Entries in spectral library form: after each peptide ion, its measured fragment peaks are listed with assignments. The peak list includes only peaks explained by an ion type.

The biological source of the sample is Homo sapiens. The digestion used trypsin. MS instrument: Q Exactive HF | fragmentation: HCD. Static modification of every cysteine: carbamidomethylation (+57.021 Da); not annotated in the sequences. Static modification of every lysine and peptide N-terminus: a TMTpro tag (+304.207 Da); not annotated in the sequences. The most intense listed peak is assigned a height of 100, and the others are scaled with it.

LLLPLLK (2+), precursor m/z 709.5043
183.1494 3 "int. LP-CO"
211.1446 5 "int. LP"
227.1758 2 "int. LL"
305.2148 18 "tag ion"
324.2284 4 "int. LLP"
390.3040 20 "a(1)"
418.2989 63 "b(1)"
437.3132 2 "int. LLPL"
451.3206 40 "y(1)"
503.3896 7 "a(2)"
531.3834 83 "b(2)"
564.4052 22 "y(2)"
616.4730 7 "a(3)"
644.4680 68 "b(3)"
677.4895 6 "y(3)"
741.5192 3 "b(4)"
756.5326 2 "y(4)-H2O"
774.5426 100 "y(4)"
826.6110 2 "a(5)"
854.6044 10 "b(5)"
887.6270 15 "y(5)"
939.6893 1 "a(6)"
967.6876 6 "b(6)"
1000.7112 9 "y(6)"
Confidence in the match: 0.99

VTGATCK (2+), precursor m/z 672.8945
305.2148 61 "tag ion"
376.2884 55 "a(1)"
404.2835 100 "b(1)"
451.3203 48 "y(1)"
505.3315 34 "b(2)"
562.3514 17 "b(3)"
605.3955 11 "a(4)"
611.3488 33 "y(2)"
633.3904 33 "b(4)"
712.4025 36 "y(3)"
734.4388 24 "b(5)"
783.4402 7 "y(4)"
840.4589 30 "y(5)"
866.4783 7 "a(6)"
894.4724 10 "b(6)"
941.5073 64 "y(6)"
Confidence in the match: 0.99

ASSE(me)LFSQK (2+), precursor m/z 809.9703
305.2149 56 "tag ion"
348.2570 28 "a(1)"
376.2520 78 "b(1)"
451.3207 100 "y(1)"
463.2846 27 "b(2)"
522.3209 7 "a(3)"
532.3051 9 "b(3)-H2O"
550.3171 38 "b(3)"
562.3519 9 "y(2)-NH3"
579.3790 36 "y(2)"
665.3811 16 "a(4)"
666.4125 89 "y(3)"
675.3651 12 "b(4)-H2O"
693.3749 85 "b(4)"
778.4637 21 "a(5)"
800.9662 11 "prec-H2O++"
806.4594 99 "b(5)"
813.4805 59 "y(4)"
925.5356 13 "a(6)"
926.5642 26 "y(5)"
953.5284 63 "b(6)"
1012.5635 7 "a(7)"
1022.5490 9 "b(7)-H2O"
1040.5609 24 "b(7)"
1069.6250 9 "y(6)"
1150.6095 10 "b(8)-H2O"
1156.6576 15 "y(7)"
1168.6257 17 "b(8)"
1243.6886 23 "y(8)"
Confidence in the match: 0.90